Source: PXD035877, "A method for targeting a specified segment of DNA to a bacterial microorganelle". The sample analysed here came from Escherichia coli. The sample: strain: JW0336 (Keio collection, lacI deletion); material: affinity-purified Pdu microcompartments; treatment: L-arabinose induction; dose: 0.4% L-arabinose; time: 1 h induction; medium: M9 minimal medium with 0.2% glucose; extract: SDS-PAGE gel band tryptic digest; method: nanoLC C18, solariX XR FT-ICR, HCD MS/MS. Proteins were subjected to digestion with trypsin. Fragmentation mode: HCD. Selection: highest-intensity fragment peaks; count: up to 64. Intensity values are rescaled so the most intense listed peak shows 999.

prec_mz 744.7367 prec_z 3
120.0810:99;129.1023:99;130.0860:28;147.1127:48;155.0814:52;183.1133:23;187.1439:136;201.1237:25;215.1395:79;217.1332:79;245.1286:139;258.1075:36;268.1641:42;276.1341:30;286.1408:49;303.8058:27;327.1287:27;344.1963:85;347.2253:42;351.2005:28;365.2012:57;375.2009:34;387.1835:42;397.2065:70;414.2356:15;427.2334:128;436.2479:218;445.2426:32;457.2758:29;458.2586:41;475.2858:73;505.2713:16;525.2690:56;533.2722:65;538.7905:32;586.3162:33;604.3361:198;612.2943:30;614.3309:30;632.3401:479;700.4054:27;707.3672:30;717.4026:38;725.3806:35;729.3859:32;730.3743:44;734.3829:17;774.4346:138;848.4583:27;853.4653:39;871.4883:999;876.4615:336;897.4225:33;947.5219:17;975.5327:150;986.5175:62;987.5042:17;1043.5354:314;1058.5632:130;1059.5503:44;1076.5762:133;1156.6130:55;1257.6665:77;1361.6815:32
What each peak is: y1 +K at 147.1127 | y3 +SL at 347.2253 | y4 +Q at 475.2858 | y5 +E at 604.3361 | y7 +GI at 774.4346 | y8 +P at 871.4883 | y8(2+) at 436.2479 | y9 +D at 986.5175 | y10 +G at 1043.5354 | y11 +L at 1156.6130 | y12 +T at 1257.6665 | b5 at 533.2722 | b6 +V at 632.3401 | b7 +P at 729.3859 | b7(2+) at 365.2012 | b8 +F at 876.4615 | b9 +V at 975.5327 | b10 +T at 1076.5762 | b10(2+) at 538.7905 | y1-H2O at 129.1023 | y1-NH3 at 130.0860 | y4-H2O at 457.2758 | y4-NH3 at 458.2586 | y5-H2O at 586.3162 | y8-H2O at 853.4653 | b6-H2O at 614.3309 | b10-H2O at 1058.5632 | b10-NH3 at 1059.5503 | internal PG at 155.0814 | internal VT-H2O at 183.1133 | internal TL-CO at 187.1439 | internal VT at 201.1237 | internal TL at 215.1395 | internal PF-CO at 217.1332 | internal PF at 245.1286 | internal EQ at 258.1075 | internal PGI at 268.1641 | internal GAF at 276.1341 | internal LGD at 286.1408 | internal GDPG at 327.1287 | internal FVP at 344.1963 | internal GAFV at 375.2009 | internal PGIE at 397.2065 | internal PFVT at 445.2426 | internal PGIEQ at 525.2690 | internal PGIEQS at 612.2943 | F immonium at 120.0810
Rank 1: KEGAFVPFVTLGDPGIEQSLK
Match confidence: firm, 99%
Modified residues: none | Formula: C103H162N24O31 | Precursor error: +2.0 ppm | Matched intensity: 90% | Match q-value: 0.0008 | Protein match: Tryptophan synthase alpha chain (trpA, Q8X7B5) | Residues: 15-35 | Taxon: Escherichia coli | Neutral mass: 2231.188 Da | Residues the ladder does not order: K1-F5, G15-I16, S19-L20